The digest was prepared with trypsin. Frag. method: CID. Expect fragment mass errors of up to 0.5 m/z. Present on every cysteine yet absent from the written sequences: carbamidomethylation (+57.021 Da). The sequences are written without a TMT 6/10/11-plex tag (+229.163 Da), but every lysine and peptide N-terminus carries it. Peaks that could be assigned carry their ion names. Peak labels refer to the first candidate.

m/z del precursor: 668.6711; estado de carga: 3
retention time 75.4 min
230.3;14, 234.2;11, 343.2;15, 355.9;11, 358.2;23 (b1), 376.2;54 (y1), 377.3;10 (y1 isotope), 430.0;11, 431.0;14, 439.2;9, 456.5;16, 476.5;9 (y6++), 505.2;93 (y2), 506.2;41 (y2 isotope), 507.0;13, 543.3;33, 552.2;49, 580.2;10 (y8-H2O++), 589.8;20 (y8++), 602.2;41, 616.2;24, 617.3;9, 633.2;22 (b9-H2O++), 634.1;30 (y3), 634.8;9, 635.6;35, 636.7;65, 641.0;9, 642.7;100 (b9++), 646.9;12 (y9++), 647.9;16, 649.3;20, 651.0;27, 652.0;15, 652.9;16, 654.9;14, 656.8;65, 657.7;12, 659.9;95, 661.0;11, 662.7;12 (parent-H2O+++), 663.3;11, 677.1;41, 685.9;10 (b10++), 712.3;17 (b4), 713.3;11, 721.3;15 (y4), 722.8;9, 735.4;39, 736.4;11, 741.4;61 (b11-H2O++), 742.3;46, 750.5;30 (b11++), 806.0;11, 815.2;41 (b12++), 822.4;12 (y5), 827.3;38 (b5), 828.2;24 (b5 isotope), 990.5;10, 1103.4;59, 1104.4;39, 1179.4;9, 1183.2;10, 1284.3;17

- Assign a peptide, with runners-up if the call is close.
  - QPWADPEETSEEK - 0.99